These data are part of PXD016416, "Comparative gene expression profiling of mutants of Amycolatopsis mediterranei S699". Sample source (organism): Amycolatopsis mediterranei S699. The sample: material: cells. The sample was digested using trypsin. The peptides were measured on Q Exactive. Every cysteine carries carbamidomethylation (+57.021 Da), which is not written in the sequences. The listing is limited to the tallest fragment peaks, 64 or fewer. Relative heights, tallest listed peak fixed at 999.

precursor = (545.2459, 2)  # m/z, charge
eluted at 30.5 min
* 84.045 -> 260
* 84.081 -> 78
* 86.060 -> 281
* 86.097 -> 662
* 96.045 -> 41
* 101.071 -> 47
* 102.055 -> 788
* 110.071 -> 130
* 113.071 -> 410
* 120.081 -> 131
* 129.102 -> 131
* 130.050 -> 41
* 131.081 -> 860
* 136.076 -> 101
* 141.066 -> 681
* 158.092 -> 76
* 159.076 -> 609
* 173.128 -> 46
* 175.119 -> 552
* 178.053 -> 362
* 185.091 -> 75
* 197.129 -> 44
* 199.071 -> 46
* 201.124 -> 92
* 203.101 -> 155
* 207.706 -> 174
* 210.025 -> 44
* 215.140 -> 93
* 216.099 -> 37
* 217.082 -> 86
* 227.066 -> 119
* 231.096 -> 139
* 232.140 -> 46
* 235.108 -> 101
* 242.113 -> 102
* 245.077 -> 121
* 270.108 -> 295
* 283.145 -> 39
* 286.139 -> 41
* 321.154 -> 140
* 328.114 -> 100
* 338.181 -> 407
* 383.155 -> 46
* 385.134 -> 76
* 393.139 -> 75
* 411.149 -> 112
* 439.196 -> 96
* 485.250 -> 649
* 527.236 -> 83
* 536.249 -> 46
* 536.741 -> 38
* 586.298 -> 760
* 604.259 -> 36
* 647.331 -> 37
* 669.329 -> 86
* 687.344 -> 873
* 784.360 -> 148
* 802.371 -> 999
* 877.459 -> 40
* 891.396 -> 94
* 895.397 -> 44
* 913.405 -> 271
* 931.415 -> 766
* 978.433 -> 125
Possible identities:
#1 GTEDTTFYR (confident, 99%)
Modified residues: none | Molecular formula: C47H68N12O18 | Calculated monoisotopic mass: 1088.4775 Da | Share of listed intensity explained: 72% | Backbone bonds with an ion: 7 of 8 | From protein: Maltooligosyl trehalose synthase (RAM_13175, A0A9R0NV42) | Location: 421-429 | Neutral mass: 1088.477 Da
Fragment assignments: imm. E-H2O (84.045) | imm. E (102.055) | imm. F (120.081) | a2 (131.081) | imm. Y (136.076) | b2-H2O (141.066) | y1-NH3 (158.092) | b2 (159.076) | y1 (175.119) | internal-TT-H2O (185.091) | internal-DT-H2O (199.071) | internal-TT (203.101) | internal-DT (217.082) | internal-ED-H2O (227.066) | internal-TE (231.096) | internal-ED (245.077) | b3-H2O (270.108) | y2-NH3 (321.154) | y2 (338.181) | b4-H2O (385.134) | y3 (485.250) | y4 (586.298) | y5-H2O (669.329) | y5 (687.344) | y6-H2O (784.360) | y6 (802.371) | y7-H2O (913.405) | y7 (931.415)